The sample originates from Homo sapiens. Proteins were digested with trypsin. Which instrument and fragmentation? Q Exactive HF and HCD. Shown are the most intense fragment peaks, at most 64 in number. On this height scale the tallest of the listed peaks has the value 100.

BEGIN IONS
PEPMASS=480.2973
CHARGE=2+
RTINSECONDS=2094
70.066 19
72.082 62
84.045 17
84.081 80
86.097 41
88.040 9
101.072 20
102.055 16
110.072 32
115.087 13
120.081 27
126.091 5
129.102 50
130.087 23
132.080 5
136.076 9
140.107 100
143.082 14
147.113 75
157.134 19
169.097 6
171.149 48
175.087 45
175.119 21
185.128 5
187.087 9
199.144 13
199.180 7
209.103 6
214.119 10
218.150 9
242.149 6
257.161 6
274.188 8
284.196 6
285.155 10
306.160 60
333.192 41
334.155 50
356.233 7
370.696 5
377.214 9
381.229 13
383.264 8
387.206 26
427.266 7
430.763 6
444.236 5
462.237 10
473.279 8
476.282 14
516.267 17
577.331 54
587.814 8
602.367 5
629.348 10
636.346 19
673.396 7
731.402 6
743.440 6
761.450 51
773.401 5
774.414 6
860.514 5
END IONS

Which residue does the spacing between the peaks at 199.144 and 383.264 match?
The separation is 184.120, consistent with lysine (K) with propionylation at residue mass 184.121.

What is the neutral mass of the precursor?
The calculation (m/z − 1.00728) × 2 returns 958.580 Da.

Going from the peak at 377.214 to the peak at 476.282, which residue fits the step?
gap=99.068; residue=valine (V); residue mass=99.068

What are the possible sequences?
{"VVK[Propionyl]TVTTR": "highly likely, 90%"}

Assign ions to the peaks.
72.082	immonium V
577.331	y5
761.450	y6
171.149	a2
175.119	y1
476.282	y4
381.229	y6²⁺
199.144	b2
377.214	y3
383.264	b3
430.763	y7²⁺
743.440	y6-H2O
860.514	y7

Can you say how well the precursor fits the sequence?
Theoretical m/z 480.2978; mass error -1.1 ppm.

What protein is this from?
Catenin delta-1 (CTNND1, O60716), residues 144 to 151.

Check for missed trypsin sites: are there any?
None present.